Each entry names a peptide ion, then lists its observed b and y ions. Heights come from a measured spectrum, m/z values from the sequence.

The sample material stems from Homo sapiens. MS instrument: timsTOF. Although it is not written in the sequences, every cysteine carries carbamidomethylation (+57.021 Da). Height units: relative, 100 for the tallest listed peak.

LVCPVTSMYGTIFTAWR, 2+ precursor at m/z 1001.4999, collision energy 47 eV
pic 373.1904 / 100 b3,
pic 670.3593 / 5 b6,
pic 680.3515 / 38 y5,
pic 793.4355 / 18 y6,
pic 894.4832 / 24 y7,
pic 1114.5680 / 19 y9,
pic 1332.6405 / 43 y11,
pic 1433.6882 / 33 y12,
pic 1629.8093 / 19 y14

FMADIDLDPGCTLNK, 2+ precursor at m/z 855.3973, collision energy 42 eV
pic 261.1557 / 38 y2,
pic 279.1162 / 33 b2,
pic 350.1533 / 32 b3,
pic 374.2398 / 16 y3,
pic 465.1802 / 43 b4,
pic 475.2875 / 39 y4,
pic 578.2643 / 29 b5,
pic 635.3181 / 8 y5,
pic 692.3396 / 17 y6,
pic 693.2913 / 41 b6,
pic 789.3923 / 100 y7,
pic 806.3753 / 13 b7,
pic 904.4193 / 41 y8,
pic 921.4022 / 25 b8,
pic 1017.5034 / 23 y9,
pic 1018.4550 / 16 b9,
pic 1075.4764 / 7 b10,
pic 1132.5303 / 24 y10,
pic 1245.6144 / 11 y11,
pic 1360.6414 / 10 y12,
pic 1431.6785 / 9 y13

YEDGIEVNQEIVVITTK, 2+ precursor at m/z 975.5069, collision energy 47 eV
pic 349.2082 / 33 y3,
pic 408.1401 / 28 b3,
pic 462.2922 / 100 y4,
pic 465.1616 / 10 b4,
pic 561.3607 / 53 y5,
pic 578.2457 / 39 b5,
pic 660.4291 / 32 y6,
pic 707.2883 / 57 b6,
pic 806.3567 / 18 b7,
pic 902.5557 / 10 y8,
pic 1030.6143 / 10 y9,
pic 1048.4581 / 27 b9,
pic 1144.6572 / 11 y10,
pic 1177.5007 / 18 b10,
pic 1243.7256 / 12 y11,
pic 1290.5848 / 21 b11,
pic 1372.7682 / 31 y12,
pic 1389.6532 / 4 b12

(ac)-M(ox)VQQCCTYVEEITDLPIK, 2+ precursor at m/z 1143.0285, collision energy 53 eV
pic 357.2496 / 49 y3,
pic 585.3607 / 69 y5,
pic 686.4083 / 76 y6,
pic 928.5350 / 13 y8,
pic 1057.5775 / 100 y9,
pic 1156.6460 / 8 y10,
pic 1319.7094 / 44 y11

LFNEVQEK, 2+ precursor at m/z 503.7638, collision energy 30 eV
pic 261.1598 / 64 b2,
pic 276.1554 / 34 y2,
pic 375.2027 / 31 b3,
pic 404.2140 / 82 y3,
pic 503.2824 / 56 y4,
pic 603.3137 / 34 b5,
pic 632.3250 / 64 y5,
pic 746.3679 / 38 y6,
pic 893.4363 / 100 y7